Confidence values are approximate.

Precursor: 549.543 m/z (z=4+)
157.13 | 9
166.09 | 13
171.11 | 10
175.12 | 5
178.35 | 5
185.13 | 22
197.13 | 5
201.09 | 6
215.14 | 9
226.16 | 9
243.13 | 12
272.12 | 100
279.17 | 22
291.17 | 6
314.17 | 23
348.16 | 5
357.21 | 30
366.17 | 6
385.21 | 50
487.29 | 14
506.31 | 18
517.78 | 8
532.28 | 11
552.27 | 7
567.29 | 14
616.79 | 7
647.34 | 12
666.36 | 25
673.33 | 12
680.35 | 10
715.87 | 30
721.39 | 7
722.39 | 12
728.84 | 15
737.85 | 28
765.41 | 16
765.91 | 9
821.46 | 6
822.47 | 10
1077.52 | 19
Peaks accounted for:
| m/z | ion |
|---|---|
| 647.34 | y_6 |
| 1077.52 | y_10 |
| 680.35 | y_13++ +GPK |
| 715.87 | y_14++ +A |
| 567.29 | b_4 |
| 666.36 | b_5 +V |
| 765.91 | b_14-H2O++ |
Proposed sequence: KQYFVVAGPKPEGFGQDSLK
Reliability: 0.90
Modified residues: none
Calculated mass: 2194.1423 Da
Bonds covered: 6 of 19
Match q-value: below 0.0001
Observed mass: 2194.143 Da
Order taken from the database: K1-F4, G8-K10, P11-F14, G15-K20

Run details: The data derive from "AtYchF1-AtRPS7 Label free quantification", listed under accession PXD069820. In terms of species, the sample is from Arabidopsis thaliana. Total protein from 11-day-old whole seedlings, chloroform-methanol precipitation, urea lysis, DTT/iodoacetamide, overnight tryptic digestion, C18 desalting; label-free LC-MS/MS on an Orbitrap Fusion Lumos. Recorded for this sample: material: whole seedlings; time: 11 days old. For digestion, trypsin was used. Run on Orbitrap Fusion Lumos, fragmented with HCD.